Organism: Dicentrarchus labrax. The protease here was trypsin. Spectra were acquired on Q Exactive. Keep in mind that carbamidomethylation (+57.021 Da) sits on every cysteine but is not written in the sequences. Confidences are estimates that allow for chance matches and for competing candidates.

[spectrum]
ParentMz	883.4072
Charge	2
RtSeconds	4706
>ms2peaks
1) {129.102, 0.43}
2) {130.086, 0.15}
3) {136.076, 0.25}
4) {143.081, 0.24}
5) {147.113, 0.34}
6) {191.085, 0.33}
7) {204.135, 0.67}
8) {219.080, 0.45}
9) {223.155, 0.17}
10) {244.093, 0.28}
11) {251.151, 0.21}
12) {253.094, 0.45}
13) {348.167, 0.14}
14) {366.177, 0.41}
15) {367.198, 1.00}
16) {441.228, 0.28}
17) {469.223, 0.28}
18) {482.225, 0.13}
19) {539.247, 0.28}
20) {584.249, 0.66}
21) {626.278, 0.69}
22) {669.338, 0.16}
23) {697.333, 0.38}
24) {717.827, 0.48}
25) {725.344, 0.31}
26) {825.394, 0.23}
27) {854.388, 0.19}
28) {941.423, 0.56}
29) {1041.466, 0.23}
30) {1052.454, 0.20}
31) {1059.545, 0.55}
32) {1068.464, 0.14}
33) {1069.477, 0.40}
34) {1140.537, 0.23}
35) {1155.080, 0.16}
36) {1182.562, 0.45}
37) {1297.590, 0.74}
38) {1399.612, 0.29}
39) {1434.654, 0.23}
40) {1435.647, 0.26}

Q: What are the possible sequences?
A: SMIHDLQSEVSGDYGK
Probability correct: 99%
Close rivals: nothing close

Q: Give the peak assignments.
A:
ion	m/z
y(1)-H2O	129.102
y(1)-NH3	130.086
immonium Y	136.076
y(1)	147.113
a(2)	191.085
y(2)	204.135
b(2)	219.080
internal IH-CO	223.155
internal IH	251.151
internal HD	253.094
internal IHD	366.177
y(3)	367.198
a(4)	441.228
b(4)	469.223
y(4)	482.225
y(5)	539.247
b(5)	584.249
y(6)	626.278
a(6)	669.338
b(6)	697.333
y(13)(2+)	717.827
y(7)	725.344
b(7)	825.394
y(8)	854.388
y(9)	941.423
b(9)	1041.466
y(10)-NH3	1052.454
y(10)	1069.477
b(10)	1140.537
y(11)	1182.562
y(12)	1297.590
b(13)	1399.612
y(13)	1434.654
y(13) isotope	1435.647

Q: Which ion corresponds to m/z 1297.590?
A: The peak at m/z 1297.590 is y(12): the last 12 residues (DLQSEVSGDYGK), charge 1+.

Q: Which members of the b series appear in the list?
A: b2, b4, b5, b6, b7, b9, b10 and b13.

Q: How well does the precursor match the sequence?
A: Referenced to the computed m/z of 883.4067, the error is +0.6 ppm.